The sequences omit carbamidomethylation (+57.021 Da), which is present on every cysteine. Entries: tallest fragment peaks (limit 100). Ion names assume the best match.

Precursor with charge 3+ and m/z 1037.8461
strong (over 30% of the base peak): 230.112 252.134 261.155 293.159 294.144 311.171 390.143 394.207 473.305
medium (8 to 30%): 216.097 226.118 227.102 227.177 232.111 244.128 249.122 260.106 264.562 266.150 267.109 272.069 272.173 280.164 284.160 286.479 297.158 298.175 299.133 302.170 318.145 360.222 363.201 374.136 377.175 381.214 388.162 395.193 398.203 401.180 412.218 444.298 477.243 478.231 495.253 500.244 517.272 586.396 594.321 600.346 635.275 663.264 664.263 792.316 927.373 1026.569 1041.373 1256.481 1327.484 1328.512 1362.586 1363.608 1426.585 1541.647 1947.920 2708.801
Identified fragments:
261.155 → y2 +NK
360.222 → y3 +V
473.305 → y4 +L
586.396 → y5 +I
311.171 → b3 +NPV
412.218 → b4 +T
244.128 → y2-NH3
293.159 → b3-H2O
294.144 → b3-NH3
394.207 → b4-H2O
395.193 → b4-NH3
495.253 → b5-H2O
594.321 → b6-H2O
280.164 → int PVT-H2O
284.160 → int VTT-H2O
298.175 → int PVT
302.170 → int VTT
374.136 → int PEM(+15.99)
388.162 → int QCV
390.143 → int TQC
401.180 → int ANTN
Candidate: NPVTTVTQCVPEM(+15.99)SEHEANTNAVILVNK
Probability correct: 0.60
Other contenders: none close

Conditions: Derived from Chlamydomonas reinhardtii. The study characterises the ciliary glycocalyx of Chlamydomonas reinhardtii, whose main component is the mucin-like glycoprotein FMG1B, using cryo-EM, cryo-ET and proteomics, and compares wild type with fmg1b and fmg1a-fmg1b mutants. The runs deposited here are in-source CID LC-MS/MS analyses of isolated cilia from the wild-type strain, used to identify N-glycosites of FMG1B. The sample: strain: M32; genotype: wild type; material: isolated cilia. Proteolysis: trypsin. The peptide ions were fragmented by HCD; the mass spectrometer was Q Exactive HF.